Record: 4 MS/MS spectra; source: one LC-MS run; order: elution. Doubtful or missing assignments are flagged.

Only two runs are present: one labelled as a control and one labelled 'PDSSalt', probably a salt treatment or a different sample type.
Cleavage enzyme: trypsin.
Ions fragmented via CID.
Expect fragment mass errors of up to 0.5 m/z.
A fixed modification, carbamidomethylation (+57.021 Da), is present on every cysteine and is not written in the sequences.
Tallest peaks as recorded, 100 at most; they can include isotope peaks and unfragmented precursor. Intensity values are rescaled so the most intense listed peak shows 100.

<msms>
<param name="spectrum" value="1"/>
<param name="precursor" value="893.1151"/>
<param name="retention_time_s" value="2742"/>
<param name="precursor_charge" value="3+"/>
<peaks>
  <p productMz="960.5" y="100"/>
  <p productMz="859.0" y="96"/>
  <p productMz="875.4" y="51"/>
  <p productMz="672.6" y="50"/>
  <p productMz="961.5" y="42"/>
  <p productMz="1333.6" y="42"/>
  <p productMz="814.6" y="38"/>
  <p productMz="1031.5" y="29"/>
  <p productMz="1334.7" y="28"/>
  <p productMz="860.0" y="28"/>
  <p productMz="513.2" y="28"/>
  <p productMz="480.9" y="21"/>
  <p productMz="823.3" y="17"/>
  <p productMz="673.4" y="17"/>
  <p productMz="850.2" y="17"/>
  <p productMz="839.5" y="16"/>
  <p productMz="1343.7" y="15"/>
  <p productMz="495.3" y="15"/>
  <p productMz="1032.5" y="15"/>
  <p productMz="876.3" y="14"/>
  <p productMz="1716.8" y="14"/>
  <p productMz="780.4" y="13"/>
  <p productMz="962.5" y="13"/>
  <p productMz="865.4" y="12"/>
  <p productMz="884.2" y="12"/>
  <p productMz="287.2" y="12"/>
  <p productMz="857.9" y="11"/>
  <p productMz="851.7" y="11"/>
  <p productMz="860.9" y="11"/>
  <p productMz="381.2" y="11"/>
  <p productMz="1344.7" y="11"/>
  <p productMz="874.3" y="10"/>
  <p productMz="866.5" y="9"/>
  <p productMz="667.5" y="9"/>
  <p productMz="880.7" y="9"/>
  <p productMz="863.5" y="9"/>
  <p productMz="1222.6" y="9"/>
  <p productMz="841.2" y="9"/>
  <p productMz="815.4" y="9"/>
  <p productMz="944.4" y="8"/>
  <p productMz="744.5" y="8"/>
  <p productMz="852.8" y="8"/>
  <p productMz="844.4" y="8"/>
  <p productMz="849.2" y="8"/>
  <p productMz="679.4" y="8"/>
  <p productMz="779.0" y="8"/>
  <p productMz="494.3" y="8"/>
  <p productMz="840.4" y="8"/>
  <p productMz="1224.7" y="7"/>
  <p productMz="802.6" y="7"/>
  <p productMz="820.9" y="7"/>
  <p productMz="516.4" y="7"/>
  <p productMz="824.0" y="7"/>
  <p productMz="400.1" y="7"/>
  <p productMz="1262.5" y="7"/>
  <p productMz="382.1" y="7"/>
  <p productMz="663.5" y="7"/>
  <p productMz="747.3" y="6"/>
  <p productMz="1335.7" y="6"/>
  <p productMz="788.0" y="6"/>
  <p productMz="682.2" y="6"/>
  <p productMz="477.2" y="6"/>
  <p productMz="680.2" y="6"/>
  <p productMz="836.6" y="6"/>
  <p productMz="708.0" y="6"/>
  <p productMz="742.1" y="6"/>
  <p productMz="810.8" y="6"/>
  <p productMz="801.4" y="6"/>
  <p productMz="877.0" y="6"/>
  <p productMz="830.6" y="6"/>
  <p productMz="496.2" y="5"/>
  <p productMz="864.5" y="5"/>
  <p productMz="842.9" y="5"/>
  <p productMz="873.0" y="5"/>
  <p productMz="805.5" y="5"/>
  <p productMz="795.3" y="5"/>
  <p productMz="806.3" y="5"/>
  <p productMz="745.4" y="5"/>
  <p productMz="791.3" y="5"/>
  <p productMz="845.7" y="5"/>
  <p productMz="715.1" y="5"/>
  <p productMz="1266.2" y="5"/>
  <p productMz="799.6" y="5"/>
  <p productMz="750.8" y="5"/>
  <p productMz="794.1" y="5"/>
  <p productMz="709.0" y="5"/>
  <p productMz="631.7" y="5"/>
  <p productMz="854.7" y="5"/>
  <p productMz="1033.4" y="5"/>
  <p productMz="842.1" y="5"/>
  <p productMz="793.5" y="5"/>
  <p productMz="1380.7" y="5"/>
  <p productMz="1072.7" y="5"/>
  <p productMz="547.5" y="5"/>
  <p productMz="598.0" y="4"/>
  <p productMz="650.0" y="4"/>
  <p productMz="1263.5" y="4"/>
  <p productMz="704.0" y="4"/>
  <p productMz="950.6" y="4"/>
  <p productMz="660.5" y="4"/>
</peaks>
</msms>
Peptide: APPAASPPSSSSPGAAPGSAAPPAYTGNLK with an M+1 precursor
Match probability: 90%
Competing matches: none in contention
Formula: C117H182N32O40
Theoretical neutral mass: 2675.3191 Da
Identified fragments: y9 (960.5), y9 2+ (480.9), y10 (1031.5), y10 2+ (516.4), y14 (1343.7), y14 2+ (672.6), y15 2+ (708.0), b6 (495.3), b11 (950.6), b15 (1262.5), b16 (1333.6), b16 2+ (667.5), b18 2+ (744.5), b19 2+ (788.0), b20 2+ (823.3), b21 (1716.8), b21 2+ (859.0), b6-H2O (477.2), b20-H2O 2+ (814.6), b21-H2O 2+ (850.2), y8 or b10 (863.5), b6 isotope (496.2), y9 isotope (961.5), y10 isotope (1032.5), b15 isotope (1263.5), b16 isotope (1334.7), y14 isotope (1344.7)

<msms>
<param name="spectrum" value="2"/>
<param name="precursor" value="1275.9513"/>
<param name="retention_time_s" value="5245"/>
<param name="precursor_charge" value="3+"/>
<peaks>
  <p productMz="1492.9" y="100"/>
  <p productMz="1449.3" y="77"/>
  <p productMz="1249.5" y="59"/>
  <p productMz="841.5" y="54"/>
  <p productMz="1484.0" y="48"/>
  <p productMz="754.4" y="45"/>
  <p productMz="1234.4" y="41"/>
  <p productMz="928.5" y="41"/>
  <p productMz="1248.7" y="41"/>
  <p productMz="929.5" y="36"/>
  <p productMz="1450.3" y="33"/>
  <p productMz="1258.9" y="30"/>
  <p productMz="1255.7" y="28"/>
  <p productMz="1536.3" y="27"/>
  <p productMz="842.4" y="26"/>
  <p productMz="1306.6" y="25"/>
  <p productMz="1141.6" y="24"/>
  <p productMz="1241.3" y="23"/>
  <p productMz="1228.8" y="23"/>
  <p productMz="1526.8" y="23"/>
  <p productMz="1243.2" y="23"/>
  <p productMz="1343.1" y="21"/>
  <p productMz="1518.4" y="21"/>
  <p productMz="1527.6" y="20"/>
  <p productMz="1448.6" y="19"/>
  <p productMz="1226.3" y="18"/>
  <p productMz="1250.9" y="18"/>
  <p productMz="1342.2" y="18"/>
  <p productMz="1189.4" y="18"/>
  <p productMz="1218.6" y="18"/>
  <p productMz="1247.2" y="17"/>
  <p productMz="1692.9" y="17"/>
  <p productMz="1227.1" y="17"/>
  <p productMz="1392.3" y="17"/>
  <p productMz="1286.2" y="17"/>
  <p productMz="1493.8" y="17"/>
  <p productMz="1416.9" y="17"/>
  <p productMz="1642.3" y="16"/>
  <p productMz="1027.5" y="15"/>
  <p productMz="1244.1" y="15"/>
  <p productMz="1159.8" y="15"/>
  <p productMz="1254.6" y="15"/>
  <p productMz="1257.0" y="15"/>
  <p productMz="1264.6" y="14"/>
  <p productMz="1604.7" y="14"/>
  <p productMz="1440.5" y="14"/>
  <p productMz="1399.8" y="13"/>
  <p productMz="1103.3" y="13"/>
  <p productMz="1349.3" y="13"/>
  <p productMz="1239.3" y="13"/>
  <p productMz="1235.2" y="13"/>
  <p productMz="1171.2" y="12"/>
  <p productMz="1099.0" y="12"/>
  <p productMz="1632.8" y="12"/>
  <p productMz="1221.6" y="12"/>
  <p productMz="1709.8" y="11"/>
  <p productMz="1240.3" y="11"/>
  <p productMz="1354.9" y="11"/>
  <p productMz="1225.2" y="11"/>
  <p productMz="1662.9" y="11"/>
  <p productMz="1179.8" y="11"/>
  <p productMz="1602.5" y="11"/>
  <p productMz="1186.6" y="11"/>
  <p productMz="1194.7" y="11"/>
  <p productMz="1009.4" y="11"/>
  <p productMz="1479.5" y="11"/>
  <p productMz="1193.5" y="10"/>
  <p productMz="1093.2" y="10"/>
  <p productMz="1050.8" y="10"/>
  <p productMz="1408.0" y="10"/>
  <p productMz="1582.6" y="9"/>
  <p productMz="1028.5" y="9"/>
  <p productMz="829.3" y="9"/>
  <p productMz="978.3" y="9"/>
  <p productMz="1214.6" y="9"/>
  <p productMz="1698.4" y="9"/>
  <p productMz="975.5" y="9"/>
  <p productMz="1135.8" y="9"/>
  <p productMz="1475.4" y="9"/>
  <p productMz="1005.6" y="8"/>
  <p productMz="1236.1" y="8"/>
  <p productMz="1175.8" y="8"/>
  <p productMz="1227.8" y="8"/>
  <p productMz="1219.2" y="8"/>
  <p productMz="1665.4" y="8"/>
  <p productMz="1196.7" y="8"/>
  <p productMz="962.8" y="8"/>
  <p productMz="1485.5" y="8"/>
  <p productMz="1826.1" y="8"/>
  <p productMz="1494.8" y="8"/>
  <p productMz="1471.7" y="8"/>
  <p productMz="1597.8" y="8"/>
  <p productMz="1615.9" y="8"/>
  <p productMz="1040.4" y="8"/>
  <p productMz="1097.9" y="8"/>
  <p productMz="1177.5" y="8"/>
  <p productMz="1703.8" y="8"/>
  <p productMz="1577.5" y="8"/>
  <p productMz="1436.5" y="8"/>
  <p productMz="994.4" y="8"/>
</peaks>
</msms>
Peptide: TSEDAGADYVQGVHSLSQYADYLVINVSSPNTPGLR with an M+2 precursor
Match probability: 50%
Competing matches: TSEDAGADYVQGVHSLSQYADYLVIN[Deamidated]VSSPNTPGLR with an M+1 precursor 20%; TSEDAGADYVQGVHSLSQ[Deamidated]YADYLVINVSSPNTPGLR with an M+1 precursor 10%; TSEDAGADYVQ[Deamidated]GVHSLSQYADYLVINVSSPNTPGLR with an M+1 precursor 5%
A deamidated peptide is hard to tell from a heavier isotope of the unmodified one.
Identified fragments for the leading candidate: y7 (754.4), y8 (841.5), y9 (928.5), y10 (1027.5), y11 (1141.6), y12 (1254.6), b10 (1009.4), b20 2+ (1040.4), b22 2+ (1179.8), b25 2+ (1342.2), b12-NH3 (1177.5), y8 isotope (842.4), y10 isotope (1028.5)

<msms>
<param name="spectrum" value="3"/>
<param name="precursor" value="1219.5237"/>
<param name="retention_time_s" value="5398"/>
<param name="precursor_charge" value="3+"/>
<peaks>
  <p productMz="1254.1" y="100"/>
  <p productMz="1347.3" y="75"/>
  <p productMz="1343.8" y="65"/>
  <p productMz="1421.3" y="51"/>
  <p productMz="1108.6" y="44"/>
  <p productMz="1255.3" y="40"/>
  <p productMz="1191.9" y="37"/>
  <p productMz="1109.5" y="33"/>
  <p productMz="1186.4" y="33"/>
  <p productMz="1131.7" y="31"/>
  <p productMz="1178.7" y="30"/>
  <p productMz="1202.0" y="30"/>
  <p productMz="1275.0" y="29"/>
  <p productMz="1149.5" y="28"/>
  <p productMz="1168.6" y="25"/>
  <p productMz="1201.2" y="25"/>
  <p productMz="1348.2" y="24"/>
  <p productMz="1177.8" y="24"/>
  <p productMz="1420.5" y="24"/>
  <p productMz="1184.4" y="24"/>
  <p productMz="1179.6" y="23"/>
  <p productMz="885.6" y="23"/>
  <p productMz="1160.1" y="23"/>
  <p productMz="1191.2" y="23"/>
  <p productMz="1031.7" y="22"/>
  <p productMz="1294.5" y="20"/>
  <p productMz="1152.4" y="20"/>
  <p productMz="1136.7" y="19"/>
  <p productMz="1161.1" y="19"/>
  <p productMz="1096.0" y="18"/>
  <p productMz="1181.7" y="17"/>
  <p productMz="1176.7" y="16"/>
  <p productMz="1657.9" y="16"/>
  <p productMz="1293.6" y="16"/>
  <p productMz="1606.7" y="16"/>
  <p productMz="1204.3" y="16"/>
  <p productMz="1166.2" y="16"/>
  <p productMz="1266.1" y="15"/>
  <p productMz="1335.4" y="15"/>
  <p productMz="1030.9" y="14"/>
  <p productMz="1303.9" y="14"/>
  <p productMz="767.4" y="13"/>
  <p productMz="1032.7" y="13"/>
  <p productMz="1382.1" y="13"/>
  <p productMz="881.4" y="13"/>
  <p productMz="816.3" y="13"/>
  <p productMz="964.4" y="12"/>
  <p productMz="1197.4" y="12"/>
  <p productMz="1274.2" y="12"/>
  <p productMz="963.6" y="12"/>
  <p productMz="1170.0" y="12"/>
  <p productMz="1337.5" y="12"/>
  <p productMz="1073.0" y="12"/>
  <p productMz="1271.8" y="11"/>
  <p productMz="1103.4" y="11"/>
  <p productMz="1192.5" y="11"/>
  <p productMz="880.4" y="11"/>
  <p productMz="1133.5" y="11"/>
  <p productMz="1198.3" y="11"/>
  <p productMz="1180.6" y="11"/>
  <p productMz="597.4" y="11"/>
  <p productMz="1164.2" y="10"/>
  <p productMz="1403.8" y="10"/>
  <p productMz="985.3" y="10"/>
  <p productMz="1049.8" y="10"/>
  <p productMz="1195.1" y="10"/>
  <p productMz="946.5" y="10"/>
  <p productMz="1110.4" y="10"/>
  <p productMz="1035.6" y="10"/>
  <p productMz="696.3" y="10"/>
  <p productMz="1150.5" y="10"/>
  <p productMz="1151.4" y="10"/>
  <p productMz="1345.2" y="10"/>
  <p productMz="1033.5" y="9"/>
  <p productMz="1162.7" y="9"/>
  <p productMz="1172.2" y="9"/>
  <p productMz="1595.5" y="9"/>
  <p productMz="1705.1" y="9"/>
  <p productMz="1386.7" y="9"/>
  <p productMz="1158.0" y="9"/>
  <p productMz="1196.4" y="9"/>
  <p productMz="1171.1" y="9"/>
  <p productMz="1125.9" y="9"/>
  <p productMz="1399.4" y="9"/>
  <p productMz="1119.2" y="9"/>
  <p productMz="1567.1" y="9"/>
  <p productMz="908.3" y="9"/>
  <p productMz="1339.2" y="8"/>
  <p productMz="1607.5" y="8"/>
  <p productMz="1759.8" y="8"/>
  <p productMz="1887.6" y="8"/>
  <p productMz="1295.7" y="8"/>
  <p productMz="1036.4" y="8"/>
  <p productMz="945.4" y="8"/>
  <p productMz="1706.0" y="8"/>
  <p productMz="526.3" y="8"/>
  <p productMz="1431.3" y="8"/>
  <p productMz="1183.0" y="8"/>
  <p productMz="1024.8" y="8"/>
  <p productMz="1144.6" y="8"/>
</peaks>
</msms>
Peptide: NEVTSDGLFSVGEMECMGCCVNAPMIAVADYTK with an M+1 precursor
Match probability: 99%
Competing matches: none in contention
Formula: C151H239N39O54S6
Theoretical neutral mass: 3654.5479 Da
Identified fragments: y4 (526.3), y5 (597.4), y6 (696.3), y7 (767.4), y8 (880.4), y10 (1108.6), y12 (1293.6), y16 2+ (885.6), y18 2+ (1030.9), y22 2+ (1254.1), y23 2+ (1303.9), y24 2+ (1347.3), y25 2+ (1420.5), y29 2+ (1606.7), b8 (816.3), b11 (1149.5), b13 (1335.4), b15 (1595.5), b9-H2O (945.4), b9-NH3 (946.5), b10-NH3 (1033.5), b9 or b18-H2O 2+ (963.6), y10 isotope (1109.5), b11 isotope (1150.5)

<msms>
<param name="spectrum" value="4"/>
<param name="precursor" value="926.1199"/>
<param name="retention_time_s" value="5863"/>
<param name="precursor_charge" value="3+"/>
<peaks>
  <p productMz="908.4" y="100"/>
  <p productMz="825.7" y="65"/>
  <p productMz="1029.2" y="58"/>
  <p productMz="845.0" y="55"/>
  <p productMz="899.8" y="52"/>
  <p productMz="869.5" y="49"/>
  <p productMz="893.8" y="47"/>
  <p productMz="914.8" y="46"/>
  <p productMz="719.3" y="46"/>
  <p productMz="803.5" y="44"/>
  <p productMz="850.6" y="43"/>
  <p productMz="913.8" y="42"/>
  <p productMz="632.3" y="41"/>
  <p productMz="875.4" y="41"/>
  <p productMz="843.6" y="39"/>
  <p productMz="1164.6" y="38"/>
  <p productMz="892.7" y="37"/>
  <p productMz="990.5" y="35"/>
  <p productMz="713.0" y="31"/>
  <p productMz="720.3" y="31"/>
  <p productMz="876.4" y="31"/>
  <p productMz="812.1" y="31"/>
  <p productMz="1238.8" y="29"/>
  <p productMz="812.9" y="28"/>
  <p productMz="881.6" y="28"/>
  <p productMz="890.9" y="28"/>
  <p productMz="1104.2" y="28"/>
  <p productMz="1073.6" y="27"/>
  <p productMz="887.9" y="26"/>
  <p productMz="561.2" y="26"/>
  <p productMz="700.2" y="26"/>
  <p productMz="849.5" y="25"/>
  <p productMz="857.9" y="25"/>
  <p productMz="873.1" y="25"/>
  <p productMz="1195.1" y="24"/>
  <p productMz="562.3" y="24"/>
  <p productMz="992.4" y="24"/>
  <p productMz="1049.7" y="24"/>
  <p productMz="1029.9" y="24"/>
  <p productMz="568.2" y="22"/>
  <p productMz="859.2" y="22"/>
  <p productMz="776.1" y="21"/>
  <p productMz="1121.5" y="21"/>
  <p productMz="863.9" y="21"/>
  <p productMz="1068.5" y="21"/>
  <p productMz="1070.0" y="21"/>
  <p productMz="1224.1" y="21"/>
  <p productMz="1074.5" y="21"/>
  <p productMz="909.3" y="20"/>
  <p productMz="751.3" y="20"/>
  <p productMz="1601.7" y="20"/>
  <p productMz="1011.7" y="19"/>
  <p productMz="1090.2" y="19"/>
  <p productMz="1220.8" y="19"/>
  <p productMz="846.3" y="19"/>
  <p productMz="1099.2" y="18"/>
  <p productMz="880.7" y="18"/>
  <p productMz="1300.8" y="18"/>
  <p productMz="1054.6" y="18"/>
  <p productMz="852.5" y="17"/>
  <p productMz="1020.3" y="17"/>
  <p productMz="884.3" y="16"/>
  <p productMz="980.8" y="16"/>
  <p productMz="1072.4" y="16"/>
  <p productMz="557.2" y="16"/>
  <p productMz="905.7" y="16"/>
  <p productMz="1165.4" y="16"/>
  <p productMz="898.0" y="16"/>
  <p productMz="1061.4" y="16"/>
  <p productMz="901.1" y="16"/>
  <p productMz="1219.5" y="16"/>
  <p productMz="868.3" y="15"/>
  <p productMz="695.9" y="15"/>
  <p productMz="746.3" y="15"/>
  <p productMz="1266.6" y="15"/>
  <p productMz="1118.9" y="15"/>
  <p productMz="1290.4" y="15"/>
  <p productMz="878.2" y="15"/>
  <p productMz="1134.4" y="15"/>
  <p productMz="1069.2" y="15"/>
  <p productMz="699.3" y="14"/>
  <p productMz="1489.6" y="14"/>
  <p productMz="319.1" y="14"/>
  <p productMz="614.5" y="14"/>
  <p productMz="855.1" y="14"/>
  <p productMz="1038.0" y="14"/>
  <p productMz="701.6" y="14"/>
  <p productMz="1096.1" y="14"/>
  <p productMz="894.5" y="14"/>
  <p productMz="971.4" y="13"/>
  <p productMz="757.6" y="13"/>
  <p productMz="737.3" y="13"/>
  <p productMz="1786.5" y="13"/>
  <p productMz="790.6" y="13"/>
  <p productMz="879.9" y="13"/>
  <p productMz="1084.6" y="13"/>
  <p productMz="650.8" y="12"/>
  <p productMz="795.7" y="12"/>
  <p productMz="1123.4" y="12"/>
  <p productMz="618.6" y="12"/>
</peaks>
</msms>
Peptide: WNAPVPEDSSLLYELADGVSAIEGSR with an M+1 precursor
Match probability: 90%
Competing matches: none in contention
Formula: C122H187N31O43
Theoretical neutral mass: 2774.3399 Da
Identified fragments: y3 (319.1), y5 (561.2), y6 (632.3), y7 (719.3), y9 (875.4), y10 (990.5), y11 (1061.4), y15 2+ (790.6), y17 2+ (890.9), b5 (568.2), b14 (1601.7), b15 2+ (857.9), b16 2+ (893.8), b19 2+ (1029.2), b20 2+ (1072.4), b22 2+ (1164.6), b21-H2O 2+ (1099.2)